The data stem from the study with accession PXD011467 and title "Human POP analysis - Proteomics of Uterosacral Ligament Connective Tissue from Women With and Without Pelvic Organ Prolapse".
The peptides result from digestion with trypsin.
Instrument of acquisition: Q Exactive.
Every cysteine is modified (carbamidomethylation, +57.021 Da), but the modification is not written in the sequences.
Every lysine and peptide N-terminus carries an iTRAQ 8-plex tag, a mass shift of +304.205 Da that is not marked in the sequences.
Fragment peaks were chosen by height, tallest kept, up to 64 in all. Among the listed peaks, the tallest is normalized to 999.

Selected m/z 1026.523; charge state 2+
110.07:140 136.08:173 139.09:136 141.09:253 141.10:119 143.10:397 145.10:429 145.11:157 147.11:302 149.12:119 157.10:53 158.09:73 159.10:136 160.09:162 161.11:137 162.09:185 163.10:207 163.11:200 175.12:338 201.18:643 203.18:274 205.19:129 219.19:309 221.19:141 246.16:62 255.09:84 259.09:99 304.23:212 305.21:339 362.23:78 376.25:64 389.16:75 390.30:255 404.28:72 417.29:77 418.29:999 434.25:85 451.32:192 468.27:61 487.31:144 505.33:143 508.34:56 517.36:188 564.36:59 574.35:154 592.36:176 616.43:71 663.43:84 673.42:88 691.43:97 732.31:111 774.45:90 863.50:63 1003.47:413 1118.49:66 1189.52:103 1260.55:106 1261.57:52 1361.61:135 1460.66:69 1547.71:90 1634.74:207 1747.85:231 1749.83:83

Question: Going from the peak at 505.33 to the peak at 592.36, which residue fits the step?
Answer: The gap equals 87.03 and corresponds to serine (S), which has a residue mass of 87.03.

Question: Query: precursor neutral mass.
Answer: Neutral mass = 2 × (m/z − 1.00728) = 2051.031 Da.

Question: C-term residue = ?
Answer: Arginine (R)

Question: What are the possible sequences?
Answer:
1. LSSVTAADTAVYYCAR (99%)

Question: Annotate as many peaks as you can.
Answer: {"175.12": "y_1+ +R", "246.16": "y_2+ +A", "732.31": "y_5+ +YYC", "1003.47": "y_8+ +TAV", "1118.49": "y_9+ +D", "1189.52": "y_10+ +A", "1260.55": "y_11+ +A", "1361.61": "y_12+ +T", "1460.66": "y_13+ +V", "1547.71": "y_14+ +S", "1634.74": "y_15+ +S", "418.29": "b_1+ +L", "505.33": "b_2+ +S", "592.36": "b_3+ +S", "691.43": "b_4+ +V", "863.50": "b_6+ +TA", "158.09": "y_1-NH3+", "389.16": "y_3-NH3+", "487.31": "b_2-H2O+", "574.35": "b_3-H2O+", "673.42": "b_4-H2O+", "390.30": "a_1+", "564.36": "a_3+", "663.43": "a_4+", "136.08": "immonium Y"}

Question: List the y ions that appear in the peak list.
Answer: y1, y2, y5, y8, y9, y10, y11, y12, y13, y14 and y15.

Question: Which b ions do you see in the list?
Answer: b1, b2, b3, b4 and b6.